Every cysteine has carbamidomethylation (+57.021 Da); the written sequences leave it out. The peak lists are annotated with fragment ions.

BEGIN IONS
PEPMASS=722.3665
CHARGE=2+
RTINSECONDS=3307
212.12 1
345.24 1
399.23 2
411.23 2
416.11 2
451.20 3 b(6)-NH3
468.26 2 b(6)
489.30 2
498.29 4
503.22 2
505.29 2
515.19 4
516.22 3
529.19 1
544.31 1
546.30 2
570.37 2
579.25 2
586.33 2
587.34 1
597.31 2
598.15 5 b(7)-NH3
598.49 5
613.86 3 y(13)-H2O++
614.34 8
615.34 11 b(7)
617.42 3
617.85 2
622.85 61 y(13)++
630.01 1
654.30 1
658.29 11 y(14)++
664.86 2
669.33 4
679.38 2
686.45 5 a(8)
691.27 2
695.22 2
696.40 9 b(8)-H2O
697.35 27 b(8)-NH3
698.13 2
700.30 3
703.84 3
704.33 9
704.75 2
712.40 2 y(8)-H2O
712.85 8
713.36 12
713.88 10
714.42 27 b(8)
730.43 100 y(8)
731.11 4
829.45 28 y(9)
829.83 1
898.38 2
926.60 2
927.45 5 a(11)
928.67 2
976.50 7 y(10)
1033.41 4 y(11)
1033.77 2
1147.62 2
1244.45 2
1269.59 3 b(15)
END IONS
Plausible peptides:
  AGAPNGFVPSGGSAVR: almost certain
Calculated mass: 1442.7266 Da
Matched intensity: 70%
Backbone bonds with an ion: 7 of 15
Taxon: Prymnesium parvum
Order not fixed by the main ion series: A1-G2, P4-N5, P9-V15

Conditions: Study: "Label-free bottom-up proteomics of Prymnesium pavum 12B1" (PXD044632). The sample comes from Prymnesium parvum. Digestion of the proteins employed trypsin. MS instrument: Orbitrap Fusion | fragmentation: CID. Fragment masses are of low resolution, good to about 0.5 m/z.